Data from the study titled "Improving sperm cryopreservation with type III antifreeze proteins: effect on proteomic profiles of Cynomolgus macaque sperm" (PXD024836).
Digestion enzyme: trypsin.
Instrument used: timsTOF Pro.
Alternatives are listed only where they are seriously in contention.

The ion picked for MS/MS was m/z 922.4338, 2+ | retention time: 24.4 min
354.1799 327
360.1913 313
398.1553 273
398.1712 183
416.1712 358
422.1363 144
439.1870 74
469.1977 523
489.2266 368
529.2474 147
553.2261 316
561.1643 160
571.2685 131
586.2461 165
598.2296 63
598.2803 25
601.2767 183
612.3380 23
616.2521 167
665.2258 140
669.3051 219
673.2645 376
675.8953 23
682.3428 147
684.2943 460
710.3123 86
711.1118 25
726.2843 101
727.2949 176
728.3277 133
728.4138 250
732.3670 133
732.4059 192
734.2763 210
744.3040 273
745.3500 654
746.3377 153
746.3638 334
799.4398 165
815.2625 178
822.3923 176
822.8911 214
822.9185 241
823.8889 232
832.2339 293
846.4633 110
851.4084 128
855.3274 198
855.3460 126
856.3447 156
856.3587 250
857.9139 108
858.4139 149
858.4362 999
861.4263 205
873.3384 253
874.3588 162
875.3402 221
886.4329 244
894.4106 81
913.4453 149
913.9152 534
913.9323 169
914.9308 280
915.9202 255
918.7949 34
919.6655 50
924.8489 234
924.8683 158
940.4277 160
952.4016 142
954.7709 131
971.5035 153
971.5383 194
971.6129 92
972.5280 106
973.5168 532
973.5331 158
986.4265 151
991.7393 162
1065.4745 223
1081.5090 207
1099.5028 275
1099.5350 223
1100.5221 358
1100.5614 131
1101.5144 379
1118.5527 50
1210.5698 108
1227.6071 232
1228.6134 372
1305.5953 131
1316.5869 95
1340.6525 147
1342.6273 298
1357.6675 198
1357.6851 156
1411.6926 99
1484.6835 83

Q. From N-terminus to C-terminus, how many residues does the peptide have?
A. Its length is 16 residues.

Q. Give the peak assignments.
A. 360.19: y3 +QGR; 745.35: y6 +QQE; 858.44: y7 +L; 971.54: y8 +L; 1100.56: y9 +E; 1228.61: y10 +Q; 1357.67: y11 +E; 822.39: y14^2 +SQA; 857.91: y15^2 +A; 416.17: b4; 616.25: b6 +AE; 744.30: b7 +Q; 873.34: b8 +E; 986.43: b9 +L; 1099.54: b10 +L; 1227.61: b11 +Q; 1484.68: b13 +QE; 728.33: y6-NH3; 1340.65: y11-NH3; 1411.69: y12-NH3; 398.17: b4-H2O; 469.20: b5-H2O; 727.29: b7-NH3; 855.35: b8-H2O; 856.34: b8-NH3; 1081.51: b10-H2O; 1210.57: b11-NH3; 913.45: p-H2O^2; 913.93: p-NH3^2; 822.89: y14^2 M+1; 858.41: y15^2 M+1

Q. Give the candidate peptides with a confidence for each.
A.
1) EASQAEQELLQQEQGR (99%)